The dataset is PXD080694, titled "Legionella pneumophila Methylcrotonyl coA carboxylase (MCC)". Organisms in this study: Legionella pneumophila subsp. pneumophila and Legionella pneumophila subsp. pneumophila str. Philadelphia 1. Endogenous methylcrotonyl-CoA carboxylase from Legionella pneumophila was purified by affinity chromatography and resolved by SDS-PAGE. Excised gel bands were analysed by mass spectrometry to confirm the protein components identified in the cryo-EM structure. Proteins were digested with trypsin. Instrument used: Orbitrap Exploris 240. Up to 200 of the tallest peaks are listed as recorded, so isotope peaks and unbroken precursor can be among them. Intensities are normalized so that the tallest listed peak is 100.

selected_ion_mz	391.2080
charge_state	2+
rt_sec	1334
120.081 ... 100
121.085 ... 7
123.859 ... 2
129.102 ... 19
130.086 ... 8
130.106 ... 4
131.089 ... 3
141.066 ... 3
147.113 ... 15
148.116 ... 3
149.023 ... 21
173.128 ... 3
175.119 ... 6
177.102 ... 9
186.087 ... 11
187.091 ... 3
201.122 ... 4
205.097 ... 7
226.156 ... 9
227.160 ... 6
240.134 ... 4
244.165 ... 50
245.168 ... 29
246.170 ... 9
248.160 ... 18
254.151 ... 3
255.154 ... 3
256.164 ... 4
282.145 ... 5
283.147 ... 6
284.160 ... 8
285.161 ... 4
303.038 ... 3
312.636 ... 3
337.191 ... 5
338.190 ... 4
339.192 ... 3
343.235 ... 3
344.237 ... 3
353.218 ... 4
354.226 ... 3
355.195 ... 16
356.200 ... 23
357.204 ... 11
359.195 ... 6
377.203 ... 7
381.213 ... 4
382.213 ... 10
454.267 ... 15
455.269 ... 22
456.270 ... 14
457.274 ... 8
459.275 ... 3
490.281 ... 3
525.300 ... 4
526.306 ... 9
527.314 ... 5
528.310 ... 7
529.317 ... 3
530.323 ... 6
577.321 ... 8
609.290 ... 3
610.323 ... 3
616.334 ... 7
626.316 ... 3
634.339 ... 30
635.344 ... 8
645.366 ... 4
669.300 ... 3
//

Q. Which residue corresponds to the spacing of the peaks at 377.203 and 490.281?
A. The gap comes to 113.078. The residue that fits is leucine or isoleucine (L/I), residue mass 113.084.

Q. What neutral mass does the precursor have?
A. 780.401 Da; that is (m/z − 1.00728) times 2.

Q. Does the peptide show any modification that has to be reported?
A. No, none to report.

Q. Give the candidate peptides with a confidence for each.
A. FGSIETK
Estimated confidence: confident, 99%

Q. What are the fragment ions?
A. 120.081 is immonium F; 121.085 is immonium F M+1; 129.102 is y1-18; 130.086 is y1-17; 130.106 is y1-18 M+1; 147.113 is y1; 148.116 is y1 M+1; 173.128 is int SI-28; 177.102 is a2; 201.122 is int SI; 205.097 is b2; 248.160 is y2; 359.195 is y3-18; 377.203 is y3; 490.281 is y4; 577.321 is y5; 616.334 is y6-18; 634.339 is y6; 635.344 is y6 M+1

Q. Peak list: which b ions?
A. b2.

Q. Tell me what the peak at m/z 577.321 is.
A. Ion y5 is the peak at m/z 577.321: the last 5 residues (SIETK), charge 1+.